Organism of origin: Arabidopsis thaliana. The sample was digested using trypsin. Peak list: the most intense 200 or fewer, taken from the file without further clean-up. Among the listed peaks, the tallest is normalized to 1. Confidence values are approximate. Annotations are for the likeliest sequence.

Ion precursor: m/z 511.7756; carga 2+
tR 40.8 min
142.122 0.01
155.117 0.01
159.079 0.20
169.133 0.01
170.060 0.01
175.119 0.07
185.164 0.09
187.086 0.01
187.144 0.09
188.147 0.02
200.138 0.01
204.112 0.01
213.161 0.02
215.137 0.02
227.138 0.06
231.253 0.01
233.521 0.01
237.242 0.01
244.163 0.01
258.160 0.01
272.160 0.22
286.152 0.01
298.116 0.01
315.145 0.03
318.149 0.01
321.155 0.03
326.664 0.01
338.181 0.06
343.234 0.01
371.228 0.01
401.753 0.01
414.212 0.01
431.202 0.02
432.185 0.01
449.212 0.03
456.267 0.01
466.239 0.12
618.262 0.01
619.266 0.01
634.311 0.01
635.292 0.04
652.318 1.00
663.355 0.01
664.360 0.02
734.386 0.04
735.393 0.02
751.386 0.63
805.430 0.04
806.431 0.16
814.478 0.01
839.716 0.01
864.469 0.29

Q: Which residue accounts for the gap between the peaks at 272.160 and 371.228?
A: The gap amounts to 99.068; the matching residue is valine (V) at residue mass 99.068.

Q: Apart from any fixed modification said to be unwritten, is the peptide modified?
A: No, none to report.

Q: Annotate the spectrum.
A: y1 175.119 | int. LV-CO 185.164 | int. LV 213.161 | a3 244.163 | int. VW-CO 258.160 | b3 272.160 | int. VW 286.152 | int. WQ 315.145 | y4-NH3++ 318.149 | y2-NH3 321.155 | y4++ 326.664 | y2 338.181 | a4 343.234 | b4 371.228 | int. VWQ 414.212 | y3-NH3 449.212 | y3 466.239 | y4-H2O 634.311 | y4-NH3 635.292 | y4 652.318 | y5 751.386 | y6 864.469

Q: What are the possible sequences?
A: SALVWQYR, probability 99%

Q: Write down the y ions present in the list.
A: y1, y2, y3, y4, y5 and y6.

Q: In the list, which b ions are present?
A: b3 and b4.